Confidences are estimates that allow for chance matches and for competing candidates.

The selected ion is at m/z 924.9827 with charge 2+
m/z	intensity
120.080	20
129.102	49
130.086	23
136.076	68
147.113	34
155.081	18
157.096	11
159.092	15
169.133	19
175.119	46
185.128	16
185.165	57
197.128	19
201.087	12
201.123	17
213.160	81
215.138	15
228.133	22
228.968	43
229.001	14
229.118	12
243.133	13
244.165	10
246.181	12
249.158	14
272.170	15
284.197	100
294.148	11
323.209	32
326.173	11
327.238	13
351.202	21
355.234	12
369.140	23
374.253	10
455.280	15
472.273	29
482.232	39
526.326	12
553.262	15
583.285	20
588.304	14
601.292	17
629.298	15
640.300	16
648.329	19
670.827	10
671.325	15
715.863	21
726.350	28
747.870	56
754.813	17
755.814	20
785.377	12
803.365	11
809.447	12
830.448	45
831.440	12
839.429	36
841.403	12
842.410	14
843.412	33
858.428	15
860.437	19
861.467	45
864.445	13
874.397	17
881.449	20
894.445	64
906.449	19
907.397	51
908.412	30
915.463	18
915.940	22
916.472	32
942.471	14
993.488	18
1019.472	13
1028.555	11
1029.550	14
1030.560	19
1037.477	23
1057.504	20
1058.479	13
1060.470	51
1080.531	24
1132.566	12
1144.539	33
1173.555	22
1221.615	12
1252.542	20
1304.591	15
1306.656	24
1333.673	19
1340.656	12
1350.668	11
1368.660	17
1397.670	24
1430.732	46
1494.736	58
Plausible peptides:
1. VIAAPGPVSYPMIASTM(+15.99)K 99%
Modifications: oxidation on M17; Cleavages seen: 12 of 17; Stretches of unproven order: V1-I2, P7-V8, P11-I13, S15-T16
Fragment matches: 129.102 y1-H2O, 130.086 y1-NH3, 136.076 imm(Y), 147.113 y1, 185.165 a2, 213.160 b2, 284.197 b3, 294.148 y2, 327.238 a4, 351.202 internal-PGPV, 355.234 b4, 482.232 y4, 553.262 y5, 648.329 y6-H2O, 670.827 y12^2, 671.325 y12^2 isotope, 747.870 y14^2, 830.448 y8-CH4SO, 894.445 y8, 916.472 precursor-NH3^2, 1057.504 y9, 1144.539 y10, 1340.656 y12, 1397.670 y13, 1430.732 y14-CH4SO, 1494.736 y14
Apparently also in the isolation window: WGDTSMIGEAYGTYGSR, charge 2, m/z 925.90; its peaks: 175.119 y1, 583.285 y5, 803.365 y7, 1060.470 y10, 1173.555 y11, 1304.591 y12

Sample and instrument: Experimental condition: organism: Metallosphaera javensis and Candidatus Micrarchaeota ARM-1; material: whole cells; treatment: co-culture with symbiont ARM-1. Enzymatic digestion was performed using trypsin. Precursors were fragmented using HCD; instrument: Orbitrap Exploris 480.